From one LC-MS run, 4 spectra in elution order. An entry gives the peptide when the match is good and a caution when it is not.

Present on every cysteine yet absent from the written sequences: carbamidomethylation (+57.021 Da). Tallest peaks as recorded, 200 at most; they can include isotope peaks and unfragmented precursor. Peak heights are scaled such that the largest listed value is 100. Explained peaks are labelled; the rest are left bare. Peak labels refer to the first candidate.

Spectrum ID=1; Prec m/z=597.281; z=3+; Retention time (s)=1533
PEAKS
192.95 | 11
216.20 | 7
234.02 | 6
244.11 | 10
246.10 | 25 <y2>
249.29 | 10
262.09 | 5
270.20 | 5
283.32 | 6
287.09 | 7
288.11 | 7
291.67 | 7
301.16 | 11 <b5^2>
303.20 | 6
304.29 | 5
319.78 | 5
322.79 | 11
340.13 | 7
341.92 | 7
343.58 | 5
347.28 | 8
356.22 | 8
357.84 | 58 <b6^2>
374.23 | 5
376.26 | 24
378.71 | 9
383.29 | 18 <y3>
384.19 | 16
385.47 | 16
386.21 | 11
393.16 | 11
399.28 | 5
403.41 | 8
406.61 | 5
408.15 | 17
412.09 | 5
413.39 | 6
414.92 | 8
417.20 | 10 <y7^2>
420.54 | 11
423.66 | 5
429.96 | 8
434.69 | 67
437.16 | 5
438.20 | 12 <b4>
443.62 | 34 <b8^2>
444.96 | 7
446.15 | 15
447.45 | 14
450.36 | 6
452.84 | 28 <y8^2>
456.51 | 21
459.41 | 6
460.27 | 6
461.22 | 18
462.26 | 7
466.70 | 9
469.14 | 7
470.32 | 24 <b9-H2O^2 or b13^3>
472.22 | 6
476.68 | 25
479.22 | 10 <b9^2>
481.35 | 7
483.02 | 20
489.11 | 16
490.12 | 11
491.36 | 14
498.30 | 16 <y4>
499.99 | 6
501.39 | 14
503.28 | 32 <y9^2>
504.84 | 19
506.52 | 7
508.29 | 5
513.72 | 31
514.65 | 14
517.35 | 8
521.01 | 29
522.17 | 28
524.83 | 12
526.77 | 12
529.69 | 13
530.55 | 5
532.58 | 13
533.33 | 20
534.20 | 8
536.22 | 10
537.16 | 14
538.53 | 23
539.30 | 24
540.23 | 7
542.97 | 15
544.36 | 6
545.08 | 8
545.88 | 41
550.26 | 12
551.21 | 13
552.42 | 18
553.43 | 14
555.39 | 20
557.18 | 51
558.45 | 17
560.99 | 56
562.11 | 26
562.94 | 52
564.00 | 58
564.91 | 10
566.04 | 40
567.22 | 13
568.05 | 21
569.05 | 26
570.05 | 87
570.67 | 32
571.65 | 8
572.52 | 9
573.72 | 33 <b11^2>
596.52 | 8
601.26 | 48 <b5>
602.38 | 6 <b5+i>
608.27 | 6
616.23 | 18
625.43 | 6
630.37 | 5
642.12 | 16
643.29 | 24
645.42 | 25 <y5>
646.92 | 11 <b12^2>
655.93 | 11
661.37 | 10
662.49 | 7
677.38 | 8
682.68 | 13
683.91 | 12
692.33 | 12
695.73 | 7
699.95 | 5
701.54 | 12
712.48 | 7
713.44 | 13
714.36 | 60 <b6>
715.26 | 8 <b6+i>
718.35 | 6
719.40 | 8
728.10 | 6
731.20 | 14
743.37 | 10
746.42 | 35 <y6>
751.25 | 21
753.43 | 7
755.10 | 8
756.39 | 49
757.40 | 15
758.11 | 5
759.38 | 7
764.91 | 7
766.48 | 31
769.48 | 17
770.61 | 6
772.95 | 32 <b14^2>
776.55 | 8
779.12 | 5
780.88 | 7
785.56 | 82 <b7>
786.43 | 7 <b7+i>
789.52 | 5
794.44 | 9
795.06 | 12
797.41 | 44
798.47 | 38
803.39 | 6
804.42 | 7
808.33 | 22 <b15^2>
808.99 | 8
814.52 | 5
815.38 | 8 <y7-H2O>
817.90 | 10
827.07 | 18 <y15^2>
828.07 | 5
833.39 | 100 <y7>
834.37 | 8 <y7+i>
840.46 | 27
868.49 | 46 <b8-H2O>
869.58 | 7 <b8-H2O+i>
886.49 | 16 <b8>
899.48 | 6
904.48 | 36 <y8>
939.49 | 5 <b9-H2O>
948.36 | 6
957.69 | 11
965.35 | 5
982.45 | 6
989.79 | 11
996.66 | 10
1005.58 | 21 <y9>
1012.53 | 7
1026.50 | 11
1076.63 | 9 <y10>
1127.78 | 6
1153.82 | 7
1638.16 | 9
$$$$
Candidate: HGS[Formyl]KYLATASTM[Oxidation]DHAR (low); or HGSK[Formyl]YLATASTM[Oxidation]DHAR (very low); or [Formyl]-HGSKYLATASTM[Oxidation]DHAR (very low)
Too few site-determining ions to place the modification firmly.

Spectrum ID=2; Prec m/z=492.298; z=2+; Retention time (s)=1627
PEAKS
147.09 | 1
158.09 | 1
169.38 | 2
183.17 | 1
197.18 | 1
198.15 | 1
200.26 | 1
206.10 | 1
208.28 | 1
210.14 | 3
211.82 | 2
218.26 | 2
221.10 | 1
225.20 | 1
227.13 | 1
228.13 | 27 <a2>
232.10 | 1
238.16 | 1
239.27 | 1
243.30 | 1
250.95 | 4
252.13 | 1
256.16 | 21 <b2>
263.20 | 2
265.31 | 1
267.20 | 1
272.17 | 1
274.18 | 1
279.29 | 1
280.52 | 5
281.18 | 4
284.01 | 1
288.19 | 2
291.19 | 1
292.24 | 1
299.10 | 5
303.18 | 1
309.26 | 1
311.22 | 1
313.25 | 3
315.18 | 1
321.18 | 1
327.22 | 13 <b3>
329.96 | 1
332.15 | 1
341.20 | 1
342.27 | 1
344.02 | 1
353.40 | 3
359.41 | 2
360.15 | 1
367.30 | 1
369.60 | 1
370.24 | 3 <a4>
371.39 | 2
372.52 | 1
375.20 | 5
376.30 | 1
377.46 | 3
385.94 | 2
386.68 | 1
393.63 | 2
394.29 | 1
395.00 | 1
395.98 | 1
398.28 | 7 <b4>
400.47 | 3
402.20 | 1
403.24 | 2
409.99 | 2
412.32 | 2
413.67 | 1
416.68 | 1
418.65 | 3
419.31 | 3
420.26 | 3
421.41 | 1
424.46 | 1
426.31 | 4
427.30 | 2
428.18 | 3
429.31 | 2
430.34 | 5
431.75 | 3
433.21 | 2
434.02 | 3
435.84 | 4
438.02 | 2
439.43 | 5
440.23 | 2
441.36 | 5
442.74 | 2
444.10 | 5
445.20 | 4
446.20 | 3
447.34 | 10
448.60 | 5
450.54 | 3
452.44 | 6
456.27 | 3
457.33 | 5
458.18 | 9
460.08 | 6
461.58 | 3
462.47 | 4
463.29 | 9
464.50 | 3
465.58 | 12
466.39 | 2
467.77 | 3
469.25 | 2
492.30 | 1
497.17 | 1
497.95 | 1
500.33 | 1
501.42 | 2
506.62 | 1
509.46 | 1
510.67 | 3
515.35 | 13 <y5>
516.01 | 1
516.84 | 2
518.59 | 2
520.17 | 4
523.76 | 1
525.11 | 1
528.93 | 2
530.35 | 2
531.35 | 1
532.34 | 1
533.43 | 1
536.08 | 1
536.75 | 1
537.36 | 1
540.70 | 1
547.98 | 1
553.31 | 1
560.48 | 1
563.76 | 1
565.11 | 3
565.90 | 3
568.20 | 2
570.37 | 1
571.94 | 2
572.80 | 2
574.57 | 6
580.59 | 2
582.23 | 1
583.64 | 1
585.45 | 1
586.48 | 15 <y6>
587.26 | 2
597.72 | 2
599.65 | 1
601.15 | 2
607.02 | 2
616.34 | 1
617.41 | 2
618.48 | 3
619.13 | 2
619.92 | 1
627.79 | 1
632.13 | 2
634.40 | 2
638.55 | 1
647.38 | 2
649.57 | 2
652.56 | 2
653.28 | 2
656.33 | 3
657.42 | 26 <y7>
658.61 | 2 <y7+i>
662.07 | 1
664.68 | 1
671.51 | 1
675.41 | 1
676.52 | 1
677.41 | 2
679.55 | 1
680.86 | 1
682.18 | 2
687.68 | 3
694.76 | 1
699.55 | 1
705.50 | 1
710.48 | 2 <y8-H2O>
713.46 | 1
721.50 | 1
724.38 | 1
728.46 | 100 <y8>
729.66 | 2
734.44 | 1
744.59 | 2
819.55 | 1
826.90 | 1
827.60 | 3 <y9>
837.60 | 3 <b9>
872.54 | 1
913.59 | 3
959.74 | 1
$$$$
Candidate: K[Formyl]VAAAPGTLK (fairly high)

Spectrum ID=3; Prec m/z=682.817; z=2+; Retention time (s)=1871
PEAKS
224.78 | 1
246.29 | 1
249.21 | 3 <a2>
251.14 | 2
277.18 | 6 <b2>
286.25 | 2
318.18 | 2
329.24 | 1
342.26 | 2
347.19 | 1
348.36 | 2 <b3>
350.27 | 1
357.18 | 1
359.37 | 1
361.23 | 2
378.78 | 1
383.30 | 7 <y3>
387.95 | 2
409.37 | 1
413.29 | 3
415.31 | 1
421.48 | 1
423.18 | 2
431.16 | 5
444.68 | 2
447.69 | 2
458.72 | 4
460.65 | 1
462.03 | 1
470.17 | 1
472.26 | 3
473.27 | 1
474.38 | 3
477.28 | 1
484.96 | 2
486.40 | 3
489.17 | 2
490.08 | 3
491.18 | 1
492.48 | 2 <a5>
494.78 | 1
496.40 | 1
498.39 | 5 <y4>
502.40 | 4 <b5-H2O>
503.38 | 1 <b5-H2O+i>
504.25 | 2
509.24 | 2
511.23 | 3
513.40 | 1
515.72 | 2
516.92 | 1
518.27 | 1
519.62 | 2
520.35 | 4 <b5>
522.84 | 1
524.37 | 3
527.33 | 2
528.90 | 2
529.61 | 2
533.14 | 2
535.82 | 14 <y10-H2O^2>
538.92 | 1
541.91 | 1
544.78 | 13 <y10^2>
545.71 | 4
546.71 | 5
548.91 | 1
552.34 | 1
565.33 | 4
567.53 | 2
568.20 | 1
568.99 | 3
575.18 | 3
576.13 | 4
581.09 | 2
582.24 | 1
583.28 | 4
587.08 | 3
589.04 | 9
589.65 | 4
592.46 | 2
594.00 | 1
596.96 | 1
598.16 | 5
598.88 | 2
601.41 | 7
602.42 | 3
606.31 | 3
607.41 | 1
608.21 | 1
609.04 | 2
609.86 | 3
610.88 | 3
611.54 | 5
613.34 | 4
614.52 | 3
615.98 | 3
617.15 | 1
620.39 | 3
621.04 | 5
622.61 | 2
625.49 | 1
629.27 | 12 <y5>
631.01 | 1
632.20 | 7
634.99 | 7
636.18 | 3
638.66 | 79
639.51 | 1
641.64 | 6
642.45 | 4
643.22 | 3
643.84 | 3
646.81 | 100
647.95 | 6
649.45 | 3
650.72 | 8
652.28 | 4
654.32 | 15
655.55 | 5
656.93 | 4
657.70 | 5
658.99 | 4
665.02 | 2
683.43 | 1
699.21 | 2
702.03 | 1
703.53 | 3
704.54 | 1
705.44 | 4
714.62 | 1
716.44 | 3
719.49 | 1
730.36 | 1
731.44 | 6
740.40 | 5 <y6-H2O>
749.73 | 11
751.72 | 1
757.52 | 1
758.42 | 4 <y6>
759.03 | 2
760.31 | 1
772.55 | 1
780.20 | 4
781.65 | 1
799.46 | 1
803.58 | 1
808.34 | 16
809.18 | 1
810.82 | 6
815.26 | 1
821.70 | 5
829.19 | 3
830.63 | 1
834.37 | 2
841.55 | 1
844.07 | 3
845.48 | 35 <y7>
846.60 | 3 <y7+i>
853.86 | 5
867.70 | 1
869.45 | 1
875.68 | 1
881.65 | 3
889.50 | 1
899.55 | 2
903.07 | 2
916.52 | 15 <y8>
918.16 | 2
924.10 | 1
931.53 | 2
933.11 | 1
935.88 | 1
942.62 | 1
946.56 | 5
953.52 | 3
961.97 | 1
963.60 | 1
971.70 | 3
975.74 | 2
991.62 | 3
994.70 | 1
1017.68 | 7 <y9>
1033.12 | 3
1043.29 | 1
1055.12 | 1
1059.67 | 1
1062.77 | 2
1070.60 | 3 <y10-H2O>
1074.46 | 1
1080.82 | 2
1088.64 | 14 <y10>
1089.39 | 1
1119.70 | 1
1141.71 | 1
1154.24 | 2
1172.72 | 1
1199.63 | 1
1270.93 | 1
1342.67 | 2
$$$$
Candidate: YLATAST[Formyl]MDHAR (medium); or YLATAS[Formyl]TMDHAR (very low)
Too few site-determining ions to place the modification firmly.

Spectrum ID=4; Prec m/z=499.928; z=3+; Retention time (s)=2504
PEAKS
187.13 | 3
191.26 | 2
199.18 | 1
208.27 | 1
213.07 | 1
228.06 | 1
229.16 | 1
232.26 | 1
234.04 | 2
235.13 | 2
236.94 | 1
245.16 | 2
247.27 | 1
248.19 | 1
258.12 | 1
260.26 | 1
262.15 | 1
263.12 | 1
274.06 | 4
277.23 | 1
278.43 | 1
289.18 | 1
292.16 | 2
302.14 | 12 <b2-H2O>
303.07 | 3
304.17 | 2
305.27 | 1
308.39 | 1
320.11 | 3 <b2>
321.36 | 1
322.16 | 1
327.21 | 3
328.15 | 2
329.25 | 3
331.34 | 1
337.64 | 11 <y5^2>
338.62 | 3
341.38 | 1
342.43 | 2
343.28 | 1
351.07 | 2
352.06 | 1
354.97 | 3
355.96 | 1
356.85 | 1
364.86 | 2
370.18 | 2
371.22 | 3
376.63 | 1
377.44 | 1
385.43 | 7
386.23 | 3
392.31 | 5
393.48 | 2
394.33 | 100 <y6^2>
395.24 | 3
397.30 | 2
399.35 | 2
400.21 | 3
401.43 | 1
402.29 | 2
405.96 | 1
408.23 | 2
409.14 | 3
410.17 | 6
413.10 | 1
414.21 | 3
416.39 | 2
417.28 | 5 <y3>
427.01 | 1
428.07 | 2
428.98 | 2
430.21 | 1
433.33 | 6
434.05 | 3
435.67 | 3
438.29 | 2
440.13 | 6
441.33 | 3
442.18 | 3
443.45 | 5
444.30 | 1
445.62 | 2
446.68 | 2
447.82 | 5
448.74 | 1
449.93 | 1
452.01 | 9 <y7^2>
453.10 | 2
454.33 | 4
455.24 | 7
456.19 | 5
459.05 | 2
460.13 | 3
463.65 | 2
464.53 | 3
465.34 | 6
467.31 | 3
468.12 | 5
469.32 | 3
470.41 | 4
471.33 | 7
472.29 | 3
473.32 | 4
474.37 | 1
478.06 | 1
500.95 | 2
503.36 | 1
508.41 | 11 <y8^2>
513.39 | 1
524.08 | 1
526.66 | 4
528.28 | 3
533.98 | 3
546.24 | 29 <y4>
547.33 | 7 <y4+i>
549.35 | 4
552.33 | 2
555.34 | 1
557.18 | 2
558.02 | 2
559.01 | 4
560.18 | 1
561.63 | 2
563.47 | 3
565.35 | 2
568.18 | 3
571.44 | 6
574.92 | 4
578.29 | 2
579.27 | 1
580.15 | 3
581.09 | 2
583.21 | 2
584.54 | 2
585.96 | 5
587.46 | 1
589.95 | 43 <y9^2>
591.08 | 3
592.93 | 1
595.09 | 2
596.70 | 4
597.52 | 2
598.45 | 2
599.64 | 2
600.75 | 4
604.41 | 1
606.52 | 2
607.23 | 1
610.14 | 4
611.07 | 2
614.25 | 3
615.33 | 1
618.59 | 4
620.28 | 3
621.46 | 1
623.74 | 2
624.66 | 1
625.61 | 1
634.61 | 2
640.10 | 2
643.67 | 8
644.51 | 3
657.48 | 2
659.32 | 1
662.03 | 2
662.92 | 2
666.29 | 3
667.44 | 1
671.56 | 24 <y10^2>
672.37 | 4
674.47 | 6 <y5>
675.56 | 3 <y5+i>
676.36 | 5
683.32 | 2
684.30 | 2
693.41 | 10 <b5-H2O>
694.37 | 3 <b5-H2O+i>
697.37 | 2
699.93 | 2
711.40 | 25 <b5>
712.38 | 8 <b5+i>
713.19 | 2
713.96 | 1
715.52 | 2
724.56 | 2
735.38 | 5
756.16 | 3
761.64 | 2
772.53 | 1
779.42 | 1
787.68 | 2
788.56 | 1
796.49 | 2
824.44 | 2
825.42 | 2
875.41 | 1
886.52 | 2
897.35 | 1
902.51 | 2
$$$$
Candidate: K[Formyl]YYLDLKENQR (low); or [Formyl]-KYYLDLKENQR (very low)
Too few site-determining ions to place the modification firmly.

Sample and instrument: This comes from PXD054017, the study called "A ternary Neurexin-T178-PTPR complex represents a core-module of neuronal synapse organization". Organisms in this study: Mus musculus and Rattus norvegicus. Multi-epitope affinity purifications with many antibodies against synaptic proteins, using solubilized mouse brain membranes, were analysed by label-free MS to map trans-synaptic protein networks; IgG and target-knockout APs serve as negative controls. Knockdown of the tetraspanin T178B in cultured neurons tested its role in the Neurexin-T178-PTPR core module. Experimental condition: material: brain membrane fraction; treatment: affinity purification with anti-GRM4; method: Orbitrap Elite, CID top10. Peptides were generated by digestion with trypsin. Which fragmentation method? CID. Expect fragment mass errors of up to 0.5 m/z.